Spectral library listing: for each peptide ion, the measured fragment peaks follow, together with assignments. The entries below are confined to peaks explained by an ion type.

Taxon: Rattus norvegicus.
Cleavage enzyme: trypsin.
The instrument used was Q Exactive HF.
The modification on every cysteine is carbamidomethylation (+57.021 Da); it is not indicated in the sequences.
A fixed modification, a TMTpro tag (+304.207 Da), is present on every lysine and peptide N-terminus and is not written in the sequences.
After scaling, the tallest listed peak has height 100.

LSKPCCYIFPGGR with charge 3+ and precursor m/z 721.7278
120.081 3 immonium F
175.119 6 y1
305.214 9 whole tag
369.188 10 y4-NH3
386.214 24 y4
390.303 5 a1
418.298 12 b1
505.330 5 b2
516.256 4 y5-NH3
533.283 14 y5
646.367 6 y6
809.430 7 y7
841.336 3 internal PCCYIF
909.637 6 a3
937.631 16 b3
969.459 7 y8
1129.490 5 y9
1194.714 3 b5
1226.544 64 y10
1326.751 3 a6
1354.745 9 b6
1489.814 7 a7
1517.808 18 b7
1602.899 4 a8
1630.892 14 b8
1658.844 7 y11
1745.876 18 y12
1777.961 6 b9
2163.167 100 p
ID confidence: 99%